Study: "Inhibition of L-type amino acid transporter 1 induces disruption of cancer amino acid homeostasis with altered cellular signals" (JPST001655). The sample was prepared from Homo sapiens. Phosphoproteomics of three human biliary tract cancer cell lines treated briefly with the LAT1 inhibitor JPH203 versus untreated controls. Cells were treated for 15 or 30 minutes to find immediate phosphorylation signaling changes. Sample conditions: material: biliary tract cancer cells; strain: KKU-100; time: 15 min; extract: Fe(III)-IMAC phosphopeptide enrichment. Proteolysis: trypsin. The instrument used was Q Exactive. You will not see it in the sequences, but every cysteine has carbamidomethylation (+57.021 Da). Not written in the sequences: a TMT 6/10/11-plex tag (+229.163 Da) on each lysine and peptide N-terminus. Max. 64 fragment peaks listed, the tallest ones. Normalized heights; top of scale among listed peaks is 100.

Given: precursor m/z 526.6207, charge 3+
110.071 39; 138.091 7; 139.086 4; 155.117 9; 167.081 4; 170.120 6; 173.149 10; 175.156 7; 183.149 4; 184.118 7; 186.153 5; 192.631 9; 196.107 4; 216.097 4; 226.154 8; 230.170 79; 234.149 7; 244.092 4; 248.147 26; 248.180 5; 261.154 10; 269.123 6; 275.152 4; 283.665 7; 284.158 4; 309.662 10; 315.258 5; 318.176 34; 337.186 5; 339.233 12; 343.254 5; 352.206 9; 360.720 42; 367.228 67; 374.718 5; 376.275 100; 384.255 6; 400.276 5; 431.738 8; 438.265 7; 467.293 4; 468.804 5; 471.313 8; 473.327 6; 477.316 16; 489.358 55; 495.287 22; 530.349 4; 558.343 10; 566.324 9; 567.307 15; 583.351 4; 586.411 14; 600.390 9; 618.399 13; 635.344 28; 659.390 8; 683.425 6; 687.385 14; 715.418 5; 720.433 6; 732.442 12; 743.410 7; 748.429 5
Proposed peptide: HQAS(+79.97)INELK (near certain)
Formula: C60[13C]8H115N16[15N]2O22P; Precursor mass error: +1.4 ppm; Backbone bonds with an ion: 7 of 8; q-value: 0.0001; Protein match: Band 4.1-like protein 1 (EPB41L1, Q9H4G0); Neutral mass: 1576.840 Da; Residues whose order the peaks leave open: S4-I5
Marked peaks:
m/z 376.275: y1
m/z 489.358: y2
m/z 618.399: y3
m/z 732.442: y4
m/z 367.228: b1
m/z 184.118: b1++
m/z 495.287: b2
m/z 248.147: b2++
m/z 566.324: b3
m/z 283.665: b3++
m/z 600.390: y3-H2O
m/z 715.418: y4-NH3
m/z 275.152: b3-NH3++
m/z 635.344: b4-H3PO4
m/z 318.176: b4-H3PO4++
m/z 748.429: b5-H3PO4
m/z 374.718: b5-H3PO4++
m/z 431.738: b6-H3PO4++
m/z 339.233: a1
m/z 467.293: a2
m/z 216.097: internal-NE-CO
m/z 244.092: internal-NE
m/z 110.071: imm(H)
m/z 230.170: whole tag